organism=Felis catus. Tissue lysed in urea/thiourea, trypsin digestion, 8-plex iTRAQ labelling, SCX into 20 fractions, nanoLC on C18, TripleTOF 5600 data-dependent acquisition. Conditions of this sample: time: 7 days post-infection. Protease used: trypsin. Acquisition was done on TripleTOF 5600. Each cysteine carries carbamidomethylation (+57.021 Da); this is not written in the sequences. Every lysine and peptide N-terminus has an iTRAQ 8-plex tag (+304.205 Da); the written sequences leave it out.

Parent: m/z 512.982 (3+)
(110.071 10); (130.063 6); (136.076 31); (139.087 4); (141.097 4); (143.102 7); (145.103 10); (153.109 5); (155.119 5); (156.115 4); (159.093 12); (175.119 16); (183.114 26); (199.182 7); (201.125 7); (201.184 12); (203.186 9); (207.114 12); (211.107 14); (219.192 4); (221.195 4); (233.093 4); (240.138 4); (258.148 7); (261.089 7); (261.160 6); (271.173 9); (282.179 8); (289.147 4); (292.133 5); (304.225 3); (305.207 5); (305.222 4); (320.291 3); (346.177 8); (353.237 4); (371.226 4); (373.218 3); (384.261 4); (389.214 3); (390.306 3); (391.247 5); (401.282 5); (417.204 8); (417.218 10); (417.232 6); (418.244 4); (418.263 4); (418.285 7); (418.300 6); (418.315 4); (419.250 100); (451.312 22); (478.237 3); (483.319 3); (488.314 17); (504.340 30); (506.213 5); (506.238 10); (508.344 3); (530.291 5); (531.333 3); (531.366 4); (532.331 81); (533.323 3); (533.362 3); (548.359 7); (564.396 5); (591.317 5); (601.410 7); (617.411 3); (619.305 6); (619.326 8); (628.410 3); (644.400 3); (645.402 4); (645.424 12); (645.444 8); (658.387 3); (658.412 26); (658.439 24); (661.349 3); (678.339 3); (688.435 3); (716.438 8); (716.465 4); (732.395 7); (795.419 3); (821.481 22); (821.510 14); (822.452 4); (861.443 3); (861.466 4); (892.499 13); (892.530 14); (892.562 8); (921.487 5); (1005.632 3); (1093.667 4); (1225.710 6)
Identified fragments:
- 175.119: y1+
- 401.282: y3+
- 488.314: y4+
- 601.410: y5+
- 658.412: y6+
- 821.481: y7+
- 892.530: y8+
- 419.250: b1+
- 532.331: b2+
- 645.424: b3+
- 716.465: b4+
- 271.173: y2-NH3+
- 384.261: y3-NH3+
- 504.340: a2+
- 617.411: a3+
- 371.226: internal GLSL
- 136.076: Imm-Y
Rank 1: NLLAYGLSLIR (very high)
Monoisotopic mass: 1535.9342 Da
Bond coverage: 9 of 10
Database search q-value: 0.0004
Species: Felis catus
Measured neutral mass: 1535.924 Da